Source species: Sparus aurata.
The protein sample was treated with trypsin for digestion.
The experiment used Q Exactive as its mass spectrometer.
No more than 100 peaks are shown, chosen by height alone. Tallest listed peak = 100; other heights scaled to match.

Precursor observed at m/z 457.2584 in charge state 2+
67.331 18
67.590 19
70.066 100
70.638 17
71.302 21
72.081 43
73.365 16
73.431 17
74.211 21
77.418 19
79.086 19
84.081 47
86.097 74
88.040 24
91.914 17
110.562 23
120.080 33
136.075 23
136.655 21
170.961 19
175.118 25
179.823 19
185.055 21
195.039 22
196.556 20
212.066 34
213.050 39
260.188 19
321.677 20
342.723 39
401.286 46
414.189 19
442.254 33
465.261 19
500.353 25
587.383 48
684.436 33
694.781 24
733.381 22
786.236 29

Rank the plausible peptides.
DNPSVLIR
Confidence: near certain

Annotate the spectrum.
imm P: 70.066
imm V: 72.081
imm L/I: 86.097
a1: 88.040
y1: 175.118
b2-H2O: 212.066
b2-NH3: 213.050
y6(2+): 342.723
y3: 401.286
y4: 500.353
y5: 587.383
y6: 684.436

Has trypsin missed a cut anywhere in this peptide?
None were missed.

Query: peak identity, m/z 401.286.
Ion: y3. m/z: 401.286. Corresponds to the last 3 residues (LIR), charge 1+.